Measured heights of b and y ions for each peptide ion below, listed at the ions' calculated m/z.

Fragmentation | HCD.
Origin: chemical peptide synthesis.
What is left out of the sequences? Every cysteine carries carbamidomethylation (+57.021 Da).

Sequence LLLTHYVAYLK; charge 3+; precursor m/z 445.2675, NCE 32
147.113 49 y1+
227.175 33 b2+
260.197 29 y2+
423.260 12 y3+
447.248 100 y7++
494.297 24 y4+
497.771 53 y8++
554.313 26 y9++
593.366 29 y5+
610.856 15 y10++
741.429 2 b6+
756.429 67 y6+
893.488 24 y7+
911.535 2 b8+
994.536 16 y8+
1074.598 2 b9+
1107.620 2 y9+

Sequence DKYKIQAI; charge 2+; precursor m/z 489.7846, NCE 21
132.102 21 y1+
203.139 42 y2+
244.129 43 b2+
331.198 10 y3+
388.719 6 b6++
407.193 13 b3+
424.237 80 b7++
432.271 79 y7++
444.282 7 y4+
535.287 8 b4+
572.377 21 y5+
648.372 12 b5+
735.440 100 y6+
847.467 10 b7+

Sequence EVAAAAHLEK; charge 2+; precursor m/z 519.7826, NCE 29
147.113 11 y1+
229.118 30 b2+
276.155 7 y2+
300.155 11 b3+
334.690 8 y6++
370.208 20 y7++
371.193 4 b4+
389.239 9 y3+
405.727 38 y8++
442.230 2 b5+
455.261 6 y9++
526.298 18 y4+
597.336 32 y5+
668.373 51 y6+
739.410 44 y7+
763.410 2 b8+
810.447 100 y8+
892.452 3 b9+
909.515 1 y9+

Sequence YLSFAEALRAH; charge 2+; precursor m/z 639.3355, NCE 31
156.077 89 y1+
227.114 8 y2+
277.155 42 b2+
348.693 2 y6++
364.187 20 b3+
383.215 10 y3+
384.212 8 y7++
457.746 10 y8++
496.299 12 y4+
501.262 38 y9++
511.255 2 b4+
557.804 9 y10++
567.336 27 y5+
696.379 45 y6+
767.416 55 y7+
914.484 32 y8+
1001.516 100 y9+
1051.557 5 b9+
1114.600 4 y10+
1122.594 10 b10+

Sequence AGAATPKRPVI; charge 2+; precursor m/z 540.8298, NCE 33
129.066 7 b2+
132.102 1 y1+
200.103 31 b3+
271.140 14 b4+
328.223 4 y3+
355.240 17 y6++
372.188 11 b5+
377.222 2 b8++
405.763 16 y7++
441.282 6 y8++
475.283 10 b10++
476.801 13 y9++
505.311 20 y10++
612.419 4 y5+
709.472 100 y6+
753.437 4 b8+
810.520 27 y7+
881.557 12 y8+
952.594 3 y9+

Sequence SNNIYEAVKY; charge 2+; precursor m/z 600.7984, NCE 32
182.081 30 y1+
202.082 100 b2+
310.176 97 y2+
316.125 52 b3+
409.245 14 y3+
429.209 13 b4+
480.282 20 y4+
609.324 22 y5+
772.388 72 y6+
792.352 3 b7+
885.472 16 y7+
999.515 20 y8+

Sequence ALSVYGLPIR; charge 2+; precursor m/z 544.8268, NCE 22
175.119 2 y1+
185.128 33 b2+
272.160 18 b3+
359.716 9 y6++
371.229 14 b4+
385.256 32 y3+
409.250 2 y7++
452.766 14 y8++
498.340 11 y4+
509.308 3 y9++
534.292 10 b5+
555.361 67 y5+
591.314 3 b6+
704.398 4 b7+
718.425 100 y6+
817.493 17 y7+
904.525 65 y8+

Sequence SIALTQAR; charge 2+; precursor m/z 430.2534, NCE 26
175.119 2 y1+
201.123 22 b2+
246.156 1 y2+
272.160 12 b3+
374.215 3 y3+
475.262 24 y4+
588.346 21 y5+
659.383 100 y6+

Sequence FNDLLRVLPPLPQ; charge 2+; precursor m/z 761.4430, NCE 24
147.076 2 y1+
244.129 100 y2+
454.266 2 y4+
534.814 2 b9++
551.319 74 y5+
583.340 3 b10++
639.882 5 b11++
688.408 2 b12++
858.483 1 b7+
971.567 47 b8+
1068.620 2 b9+
1278.757 44 b11+

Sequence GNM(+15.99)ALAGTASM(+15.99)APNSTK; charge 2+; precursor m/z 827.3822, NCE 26
147.113 3 y1+
172.072 3 b2+
248.160 3 y2+
319.107 24 b3+
335.193 4 y3+
390.144 32 b4+
449.235 2 y4+
503.228 28 b5+
546.288 41 y5+
574.265 24 b6+
617.325 16 y6+
631.287 4 b7+
632.814 2 y13++
668.332 2 y14++
732.334 4 b8+
741.850 4 y15++
764.361 6 y7+
803.372 3 b9+
851.393 26 y8+
890.404 1 b10+
922.430 26 y9+
1023.478 19 y10+
1037.439 2 b11+
1080.499 100 y11+
1108.476 4 b12+
1151.536 97 y12+
1264.620 25 y13+
1335.657 15 y14+

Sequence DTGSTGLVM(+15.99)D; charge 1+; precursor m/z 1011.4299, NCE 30
217.082 18 b2+
274.103 5 b3+
281.080 100 y2+
361.135 7 b4+
380.149 70 y3+
493.233 9 y4+
519.205 30 b6+
550.254 14 y5+
632.289 59 b7+
651.302 19 y6+
731.357 30 b8+